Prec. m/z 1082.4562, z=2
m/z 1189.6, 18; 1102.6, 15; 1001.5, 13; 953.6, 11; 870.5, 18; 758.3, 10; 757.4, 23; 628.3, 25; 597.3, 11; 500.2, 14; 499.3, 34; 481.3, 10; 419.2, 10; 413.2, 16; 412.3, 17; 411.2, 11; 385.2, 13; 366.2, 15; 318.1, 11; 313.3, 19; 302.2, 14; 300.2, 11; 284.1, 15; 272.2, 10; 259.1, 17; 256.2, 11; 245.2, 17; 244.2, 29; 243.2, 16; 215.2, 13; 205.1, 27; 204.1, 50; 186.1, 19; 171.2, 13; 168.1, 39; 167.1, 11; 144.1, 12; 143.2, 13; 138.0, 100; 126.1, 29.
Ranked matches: {"FGLEGDEESTMLEESVS[+79.9663]PK": "99%"}
Elemental formula: C88H139N20O39PS | Precursor error: +0.5 ppm | Backbone bonds with an ion: 4 of 18 | Taxon: Mus musculus | Stretches of unproven order: F1-L3, E4-E14, S15-V16, P18-K19
Marked peaks:
  499.3 y5-H3PO4
  244.2 y2
  628.3 y6-H3PO4
  757.4 y7-H3PO4
  313.3 y3-H3PO4
  1189.6 y11-H3PO4
  870.5 y8-H3PO4
  412.3 y4-H3PO4
  1102.6 y10-H3PO4
  500.2 y5-H3PO4 isotope
  1001.5 y9-H3PO4
  318.1 b3
  300.2 b3-H2O
  411.2 y3
  597.3 y5
  758.3 y7-H3PO4 isotope
  419.2 a4

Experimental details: Derived from Mus musculus. Instrument for these spectra: Orbitrap Fusion Lumos. Fragment m/z values are accurate only to about 0.5.